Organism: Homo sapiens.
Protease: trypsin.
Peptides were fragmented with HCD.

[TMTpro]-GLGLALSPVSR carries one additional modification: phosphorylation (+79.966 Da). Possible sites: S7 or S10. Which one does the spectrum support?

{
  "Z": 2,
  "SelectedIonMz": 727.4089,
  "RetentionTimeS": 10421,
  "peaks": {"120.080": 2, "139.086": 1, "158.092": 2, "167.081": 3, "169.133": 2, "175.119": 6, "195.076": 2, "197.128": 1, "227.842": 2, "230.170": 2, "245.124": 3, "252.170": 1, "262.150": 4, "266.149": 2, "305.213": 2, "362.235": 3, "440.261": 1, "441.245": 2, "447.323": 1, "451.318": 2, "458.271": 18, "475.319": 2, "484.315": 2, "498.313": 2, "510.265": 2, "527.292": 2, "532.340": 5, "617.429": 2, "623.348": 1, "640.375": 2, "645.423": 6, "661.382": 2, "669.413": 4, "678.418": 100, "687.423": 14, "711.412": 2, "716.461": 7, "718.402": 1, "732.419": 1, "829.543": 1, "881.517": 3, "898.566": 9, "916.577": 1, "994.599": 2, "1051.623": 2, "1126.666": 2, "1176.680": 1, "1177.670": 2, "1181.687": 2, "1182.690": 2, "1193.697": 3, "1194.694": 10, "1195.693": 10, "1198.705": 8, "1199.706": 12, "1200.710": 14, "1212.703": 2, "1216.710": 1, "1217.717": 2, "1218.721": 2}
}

A modification at S7 accounts for y2+ at 262.150 and y4+ at 458.271, whereas one at S10 does not. The modification is assigned to S7: [TMTpro]-GLGLALS[Phospho]PVSR.

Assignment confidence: almost certain
Assignments: 158.092 = y1-NH3+, 169.133 = internal PV-CO, 175.119 = y1+, 197.128 = internal PV, 245.124 = y2-NH3+, 262.150 = y2+, 305.213 = whole tag, 362.235 = b1+, 440.261 = y4-H2O+, 441.245 = y4-NH3+, 447.323 = a2+, 458.271 = y4+, 475.319 = b2+, 527.292 = y5-H3PO4+, 532.340 = b3+, 617.429 = a4+, 640.375 = y6-H3PO4+, 645.423 = b4+, 678.418 = parent-H3PO4++, 711.412 = y7-H3PO4+, 716.461 = b5+, 718.402 = parent-H2O++, 829.543 = b6+, 881.517 = y9-H3PO4+, 898.566 = b7-H3PO4+, 994.599 = y10-H3PO4+